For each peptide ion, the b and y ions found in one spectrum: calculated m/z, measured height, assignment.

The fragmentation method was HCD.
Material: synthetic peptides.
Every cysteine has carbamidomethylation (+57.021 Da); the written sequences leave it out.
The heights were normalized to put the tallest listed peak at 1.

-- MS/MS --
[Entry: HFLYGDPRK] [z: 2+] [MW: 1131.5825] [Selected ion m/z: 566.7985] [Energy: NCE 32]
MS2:
147.113 | 0.160 y_1+ / 285.135 | 0.330 b_2+ / 368.193 | 0.020 y_6++ / 398.219 | 0.080 b_3+ / 400.267 | 1.000 y_3+ / 561.282 | 0.030 b_4+ / 618.303 | 0.020 b_5+ / 733.330 | 0.310 b_6+ /
735.378 | 0.050 y_6+ / 848.462 | 0.120 y_7+ / 995.531 | 0.090 y_8+

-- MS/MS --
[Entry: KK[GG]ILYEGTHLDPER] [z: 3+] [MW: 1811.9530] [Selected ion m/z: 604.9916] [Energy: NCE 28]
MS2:
175.119 | 0.180 y_1+ / 371.240 | 0.140 b_2+ / 383.696 | 0.240 y_6++ / 401.214 | 1.000 y_3+ / 434.220 | 0.070 y_7++ / 462.730 | 0.290 y_8++ / 484.324 | 0.090 b_3+ / 516.241 | 0.230 y_4+ /
524.295 | 0.050 b_8++ / 527.252 | 0.050 y_9++ / 592.825 | 0.190 b_9++ / 597.408 | 0.090 b_4+ / 608.783 | 0.130 y_10++ / 629.325 | 0.340 y_5+ / 665.325 | 0.200 y_11++ / 706.880 | 0.760 b_11++ /
721.867 | 0.270 y_12++ / 766.384 | 0.180 y_6+ / 819.928 | 0.090 b_13++ / 842.936 | 0.250 y_13++ / 889.514 | 0.150 b_6+ / 924.453 | 0.110 y_8+ / 946.536 | 0.060 b_7+ / 1047.583 | 0.160 b_8+ /
1053.496 | 0.060 y_9+

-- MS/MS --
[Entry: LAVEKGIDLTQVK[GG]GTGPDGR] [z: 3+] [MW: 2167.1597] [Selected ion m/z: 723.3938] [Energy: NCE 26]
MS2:
175.119 | 0.030 y_1+ / 185.128 | 0.180 b_2+ / 232.140 | 0.240 y_2+ / 284.197 | 0.060 b_3+ / 413.239 | 0.070 b_4+ / 444.220 | 0.110 y_4+ / 451.228 | 0.240 y_8++ / 470.279 | 0.050 b_9++ /
500.762 | 0.130 y_9++ / 501.242 | 0.290 y_5+ / 520.803 | 0.030 b_10++ / 541.334 | 0.040 b_5+ / 564.791 | 0.070 y_10++ / 584.832 | 0.120 b_11++ / 602.289 | 0.160 y_6+ / 615.315 | 0.100 y_11++ /
634.366 | 0.040 b_12++ / 659.311 | 1.000 y_7+ / 671.857 | 0.060 y_12++ / 711.440 | 0.060 b_7+ / 729.371 | 0.060 y_13++ / 755.435 | 0.230 b_13++ / 783.946 | 0.060 b_14++ / 814.424 | 0.090 y_15++ /
826.467 | 0.160 b_8+ / 834.470 | 0.030 b_15++ / 901.449 | 0.520 y_8+ / 939.551 | 0.100 b_9+ / 942.992 | 0.110 y_17++ / 969.021 | 0.050 b_18++ / 992.527 | 0.100 y_18++ / 1000.517 | 0.200 y_9+ /
1040.599 | 0.120 b_10+ / 1128.576 | 0.070 y_10+ / 1168.657 | 0.110 b_11+ / 1267.726 | 0.120 b_12+

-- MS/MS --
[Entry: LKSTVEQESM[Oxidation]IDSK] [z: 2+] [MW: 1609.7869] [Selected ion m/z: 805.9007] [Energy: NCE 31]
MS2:
147.113 | 0.270 y_1+ / 234.145 | 0.770 y_2+ / 242.186 | 0.830 b_2+ / 329.218 | 0.260 b_3+ / 349.172 | 0.330 y_3+ / 462.256 | 0.100 y_4+ / 529.334 | 0.110 b_5+ / 689.332 | 0.110 b_12++ /
696.323 | 0.300 y_6+ / 749.359 | 0.420 y_13++ / 786.436 | 0.080 b_7+ / 825.366 | 0.090 y_7+ / 915.478 | 0.130 b_8+ / 953.424 | 0.130 y_8+ / 1082.467 | 0.730 y_9+ / 1181.535 | 0.330 y_10+ /
1282.583 | 0.340 y_11+ / 1369.615 | 1.000 y_12+ / 1377.657 | 0.240 b_12+

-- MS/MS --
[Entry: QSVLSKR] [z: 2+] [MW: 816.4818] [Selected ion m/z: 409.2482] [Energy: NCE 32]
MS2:
175.119 | 0.710 y_1+ / 216.098 | 0.080 b_2+ / 252.169 | 0.130 y_4++ / 301.703 | 0.060 y_5++ / 303.214 | 0.140 y_2+ / 315.166 | 0.040 b_3+ / 345.219 | 0.050 y_6++ / 390.246 | 0.990 y_3+ /
503.330 | 1.000 y_4+ / 602.398 | 0.440 y_5+ / 689.430 | 0.320 y_6+

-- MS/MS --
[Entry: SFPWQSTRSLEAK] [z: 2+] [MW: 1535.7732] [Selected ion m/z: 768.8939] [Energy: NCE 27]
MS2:
147.113 | 0.040 y_1+ / 218.150 | 0.120 y_2+ / 235.108 | 0.040 b_2+ / 332.160 | 0.020 b_3+ / 347.193 | 0.020 y_3+ / 603.317 | 0.020 y_10++ / 651.844 | 1.000 y_11++ / 660.323 | 0.010 b_11++ /
725.378 | 0.040 y_12++ / 804.457 | 0.010 y_7+ / 891.489 | 0.060 y_8+ / 1019.548 | 0.050 y_9+ / 1190.595 | 0.020 b_10+ / 1205.627 | 0.030 y_10+ / 1302.680 | 0.070 y_11+ / 1319.638 | 0.080 b_11+ /
1390.675 | 0.030 b_12+

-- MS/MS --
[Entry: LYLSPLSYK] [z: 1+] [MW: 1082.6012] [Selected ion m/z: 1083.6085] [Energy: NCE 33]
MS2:
147.113 | 0.070 y_1+ / 277.155 | 0.370 b_2+ / 310.176 | 0.130 y_2+ / 390.239 | 0.110 b_3+ / 397.208 | 0.420 y_3+ / 477.271 | 0.100 b_4+ / 510.292 | 0.080 y_4+ / 574.324 | 0.090 b_5+ /
607.345 | 1.000 y_5+ / 687.408 | 0.040 b_6+ / 694.377 | 0.330 y_6+ / 774.440 | 0.020 b_7+ / 807.461 | 0.110 y_7+ / 970.524 | 0.060 y_8+

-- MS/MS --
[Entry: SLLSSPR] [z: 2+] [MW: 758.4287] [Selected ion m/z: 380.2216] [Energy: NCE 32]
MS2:
175.119 | 0.080 y_1+ / 201.123 | 0.280 b_2+ / 272.172 | 0.120 y_2+ / 314.207 | 0.020 b_3+ / 359.204 | 0.100 y_3+ / 446.236 | 0.520 y_4+ / 559.320 | 1.000 y_5+ / 672.404 | 0.020 y_6+

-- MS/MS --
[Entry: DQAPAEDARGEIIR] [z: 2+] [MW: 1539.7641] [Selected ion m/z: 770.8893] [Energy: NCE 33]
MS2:
175.119 | 0.250 y_1+ / 244.093 | 0.260 b_2+ / 288.203 | 0.020 y_2+ / 315.130 | 0.080 b_3+ / 401.287 | 0.090 y_3+ / 407.748 | 0.450 y_7++ / 465.262 | 0.080 y_8++ / 587.351 | 0.060 y_5+ /
613.828 | 0.200 y_11++ / 649.347 | 0.080 y_12++ / 713.376 | 1.000 y_13++ / 727.289 | 0.020 b_7+ / 814.489 | 0.090 y_7+ / 929.516 | 0.010 y_8+ / 954.428 | 0.020 b_9+ / 1140.492 | 0.050 b_11+ /
1226.649 | 0.040 y_11+ / 1253.576 | 0.040 b_12+ / 1366.660 | 0.080 b_13+

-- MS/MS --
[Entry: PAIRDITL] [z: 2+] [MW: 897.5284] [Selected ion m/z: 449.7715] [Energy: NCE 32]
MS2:
132.102 | 0.340 y_1+ / 169.097 | 0.170 b_2+ / 219.645 | 0.010 b_4++ / 233.150 | 0.230 y_2+ / 277.158 | 0.770 b_5++ / 282.181 | 0.020 b_3+ / 333.700 | 0.160 b_6++ / 438.282 | 0.050 b_4+ /
553.309 | 0.540 b_5+ / 617.362 | 0.130 y_5+ / 666.393 | 0.380 b_6+ / 730.446 | 0.450 y_6+ / 767.441 | 0.240 b_7+ / 801.483 | 1.000 y_7+

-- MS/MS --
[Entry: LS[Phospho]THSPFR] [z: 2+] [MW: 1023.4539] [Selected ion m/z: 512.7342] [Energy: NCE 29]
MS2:
175.119 | 0.120 y_1+ / 322.169 | 0.520 y_5++ / 372.693 | 0.110 y_6++ / 419.240 | 0.560 y_3+ / 456.192 | 0.020 y_7++ / 506.272 | 1.000 y_4+ / 643.331 | 0.410 y_5+ / 744.379 | 0.080 y_6+

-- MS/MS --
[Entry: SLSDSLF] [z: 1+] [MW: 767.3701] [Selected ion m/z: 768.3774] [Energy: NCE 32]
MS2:
166.086 | 0.100 y_1+ / 201.123 | 1.000 b_2+ / 279.170 | 0.150 y_2+ / 288.155 | 0.280 b_3+ / 366.202 | 0.060 y_3+ / 403.182 | 0.420 b_4+ / 490.214 | 0.350 b_5+ / 603.298 | 0.070 b_6+

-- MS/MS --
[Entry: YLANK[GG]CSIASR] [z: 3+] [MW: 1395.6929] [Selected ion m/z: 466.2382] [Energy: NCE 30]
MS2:
175.119 | 0.250 y_1+ / 262.151 | 0.260 y_2+ / 277.155 | 0.340 b_2+ / 333.188 | 1.000 y_3+ / 348.192 | 0.090 b_3+ / 352.690 | 0.040 b_5++ / 446.272 | 0.450 y_4+ / 462.235 | 0.040 b_4+ /
468.240 | 0.340 y_7++ / 525.261 | 0.180 y_8++ / 532.763 | 0.060 b_8++ / 533.304 | 0.910 y_5+ / 560.780 | 0.300 y_9++ / 617.322 | 0.140 y_10++ / 693.335 | 0.730 y_6+ / 704.373 | 0.290 b_5+ /
935.473 | 0.150 y_7+